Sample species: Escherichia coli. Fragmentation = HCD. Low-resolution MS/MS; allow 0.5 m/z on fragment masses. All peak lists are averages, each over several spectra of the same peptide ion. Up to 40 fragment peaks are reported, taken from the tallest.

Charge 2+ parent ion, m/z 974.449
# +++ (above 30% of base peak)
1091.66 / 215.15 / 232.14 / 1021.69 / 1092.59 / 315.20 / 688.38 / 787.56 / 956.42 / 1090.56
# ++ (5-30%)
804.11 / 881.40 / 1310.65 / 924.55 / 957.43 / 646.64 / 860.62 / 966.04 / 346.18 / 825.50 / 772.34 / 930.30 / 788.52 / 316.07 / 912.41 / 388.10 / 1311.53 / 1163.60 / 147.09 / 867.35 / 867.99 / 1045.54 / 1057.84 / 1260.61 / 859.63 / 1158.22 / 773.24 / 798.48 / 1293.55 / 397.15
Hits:
1. TLMYEFNHSHPSEVEK | 0.99
Molecular formula: C86H126N22O28S
Matched intensity: 33%
Backbone bonds with an ion: 9 of 15
Annotation: 147.09 y1, 688.38 y6, 825.50 y7, 912.41 y8, 1163.60 y10, 1310.65 y11, 867.35 y14^2, 215.15 b2, 346.18 b3, 1260.61 b10, 787.56 b13^2, 1293.55 y11-17, 881.40 b7-18, 1311.53 y11+i